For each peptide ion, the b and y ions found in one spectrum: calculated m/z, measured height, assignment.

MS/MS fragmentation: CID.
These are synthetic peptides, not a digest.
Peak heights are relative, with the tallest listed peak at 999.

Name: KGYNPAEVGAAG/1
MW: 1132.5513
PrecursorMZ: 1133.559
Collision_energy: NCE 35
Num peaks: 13
463.230 50 b4
503.246 20 y6
574.283 20 y7
631.320 70 b6
671.336 150 y8
760.362 390 b7
785.379 40 y9
859.431 999 b8
916.452 190 b9
948.442 20 y10
987.489 649 b10
1005.464 70 y11
1058.526 969 b11

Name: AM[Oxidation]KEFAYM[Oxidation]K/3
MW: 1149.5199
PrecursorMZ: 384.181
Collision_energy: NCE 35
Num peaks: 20
147.113 42 y1
219.080 104 b2
229.109 104 y3^2+
238.612 62 b4^2+
264.628 166 y4^2+
294.148 104 y2
312.147 229 b5^2+
338.162 187 y5^2+
347.175 42 b3
347.665 437 b6^2+
429.197 21 b7^2+
457.212 999 y3
466.731 500 y7^2+
476.217 146 b4
502.714 42 b8^2+
528.249 520 y4
540.249 770 y8^2+
623.286 83 b5
675.317 42 y5
694.323 42 b6

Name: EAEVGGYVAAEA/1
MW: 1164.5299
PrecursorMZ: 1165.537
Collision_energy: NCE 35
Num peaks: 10
460.240 50 y5
623.304 20 y6
706.304 110 b7
737.346 40 y8
805.373 230 b8
836.415 40 y9
876.410 300 b9
947.447 480 b10
965.457 40 y10
1076.490 999 b11

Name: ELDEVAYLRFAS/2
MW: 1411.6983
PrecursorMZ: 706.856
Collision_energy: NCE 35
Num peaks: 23
324.155 50 y3
358.161 20 b3
463.758 20 y8^2+
480.257 320 y4
487.203 40 b4
528.280 10 y9^2+
545.282 110 b9^2+
585.793 70 y10^2+
586.272 140 b5
593.341 270 y5
618.817 270 b10^2+
642.335 10 y11^2+
654.335 999 b11^2+
657.309 120 b6
756.404 310 y6
820.372 130 b7
827.441 450 y7
926.509 90 y8
933.456 190 b8
1055.552 30 y9
1089.557 260 b9
1170.579 40 y10
1236.626 90 b10

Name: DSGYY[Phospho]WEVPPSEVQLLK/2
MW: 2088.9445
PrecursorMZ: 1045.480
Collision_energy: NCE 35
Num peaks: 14
666.181 20 b5
834.408 10 y13^2+
852.260 30 b6
913.535 10 y8
944.450 20 y15^2+
981.303 70 b7
987.966 20 y16^2+
1010.588 999 y9
1080.371 539 b8
1109.656 50 y10
1177.424 10 b9
1238.699 20 y11
1424.778 30 y12
1943.846 10 b16

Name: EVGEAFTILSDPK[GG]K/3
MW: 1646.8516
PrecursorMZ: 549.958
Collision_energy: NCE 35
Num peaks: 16
229.118 10 b2
301.169 30 y4^2+
344.685 40 y5^2+
401.227 60 y6^2+
415.182 20 b4
457.769 40 y7^2+
486.303 80 y3
508.293 160 y8^2+
601.330 50 y4
617.346 999 y10^2+
681.867 50 y11^2+
688.362 90 y5
710.378 569 y12^2+
734.336 30 b7
801.446 30 y6
847.420 20 b8

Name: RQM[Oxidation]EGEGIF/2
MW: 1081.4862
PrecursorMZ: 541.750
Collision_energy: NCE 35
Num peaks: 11
166.086 70 y1
279.170 10 y2
336.192 20 y3
402.669 40 b7^2+
432.202 20 b3
459.211 999 b8^2+
522.256 10 y5
561.245 10 b4
747.309 70 b6
804.331 110 b7
917.415 280 b8

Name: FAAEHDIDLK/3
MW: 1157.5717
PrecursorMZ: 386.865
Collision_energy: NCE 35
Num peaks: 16
130.602 30 y2^2+
147.113 40 y1
219.113 170 b2
260.197 460 y2
278.629 30 b5^2+
290.150 10 b3
336.143 20 b6^2+
370.701 70 y6^2+
375.224 40 y3
435.222 20 y7^2+
450.198 629 b8^2+
470.740 999 y8^2+
488.308 40 y4
506.259 390 y9^2+
506.740 340 b9^2+
603.335 50 y5

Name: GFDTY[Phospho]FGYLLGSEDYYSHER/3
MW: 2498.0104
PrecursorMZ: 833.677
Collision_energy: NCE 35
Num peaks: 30
320.124 40 b3
421.172 30 b4
427.693 30 y6^2+
441.220 20 y3
485.207 10 y7^2+
528.253 50 y4
593.244 30 y9^2+
621.755 160 y10^2+
664.201 50 b5
678.297 90 y11^2+
691.316 40 y5
734.839 200 y12^2+
811.270 70 b6
816.370 260 y13^2+
844.881 210 y14^2+
854.379 30 y6
868.291 20 b7
918.415 999 y15^2+
969.406 30 y7
1031.355 30 b8
1039.930 509 y16^2+
1090.454 719 y17^2+
1098.449 30 y8
1144.439 20 b9
1147.968 799 y18^2+
1162.957 10 b19^2+
1185.481 20 y9
1242.502 50 y10
1257.523 30 b10
1355.586 20 y11

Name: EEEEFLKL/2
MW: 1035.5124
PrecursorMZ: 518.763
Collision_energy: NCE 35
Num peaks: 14
259.092 118 b2
260.197 999 y2
260.678 193 y4^2+
373.281 333 y3
388.135 140 b3
389.721 118 y6^2+
453.216 236 b7^2+
454.242 398 y7^2+
649.392 172 y5
664.246 97 b5
777.330 129 b6
778.435 215 y6
905.425 64 b7
907.477 21 y7